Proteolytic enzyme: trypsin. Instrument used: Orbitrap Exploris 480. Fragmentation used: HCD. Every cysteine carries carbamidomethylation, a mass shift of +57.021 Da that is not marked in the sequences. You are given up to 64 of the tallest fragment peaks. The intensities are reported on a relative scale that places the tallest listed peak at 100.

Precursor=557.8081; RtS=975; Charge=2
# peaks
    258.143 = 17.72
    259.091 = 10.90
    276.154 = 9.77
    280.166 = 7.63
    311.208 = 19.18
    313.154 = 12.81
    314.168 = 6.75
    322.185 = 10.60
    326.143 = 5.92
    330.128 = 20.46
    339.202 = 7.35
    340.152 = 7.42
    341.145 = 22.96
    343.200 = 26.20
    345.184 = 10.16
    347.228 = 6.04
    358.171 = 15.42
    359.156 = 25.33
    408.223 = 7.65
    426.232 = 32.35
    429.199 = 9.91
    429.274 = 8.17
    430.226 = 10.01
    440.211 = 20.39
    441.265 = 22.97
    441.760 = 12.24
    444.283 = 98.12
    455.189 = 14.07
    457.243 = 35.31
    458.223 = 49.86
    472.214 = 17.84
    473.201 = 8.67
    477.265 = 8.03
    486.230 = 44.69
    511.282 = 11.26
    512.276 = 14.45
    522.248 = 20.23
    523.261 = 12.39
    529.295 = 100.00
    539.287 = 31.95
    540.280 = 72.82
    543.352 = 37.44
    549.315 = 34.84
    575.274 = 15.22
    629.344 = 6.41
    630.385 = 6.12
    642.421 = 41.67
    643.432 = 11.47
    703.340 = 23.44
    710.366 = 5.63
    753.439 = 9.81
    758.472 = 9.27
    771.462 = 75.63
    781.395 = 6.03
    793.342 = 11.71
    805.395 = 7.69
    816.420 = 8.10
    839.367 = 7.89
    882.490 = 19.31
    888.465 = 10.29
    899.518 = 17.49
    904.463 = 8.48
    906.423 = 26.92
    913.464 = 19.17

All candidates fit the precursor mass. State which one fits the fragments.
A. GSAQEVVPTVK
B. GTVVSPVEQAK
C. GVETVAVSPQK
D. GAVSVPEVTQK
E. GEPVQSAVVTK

Candidate A.

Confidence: secure, 99%
Ions assigned: b4-H2O (326.143), y3 (347.228), y8-H2O^2 (441.265), y4 (444.283), b5-H2O (455.189), b5 (473.201), y9-NH3^2 (477.265), y10^2 (529.295), y5 (543.352), y6 (642.421), y7-H2O (753.439), y7 (771.462), y8-NH3 (882.490), y8 (899.518)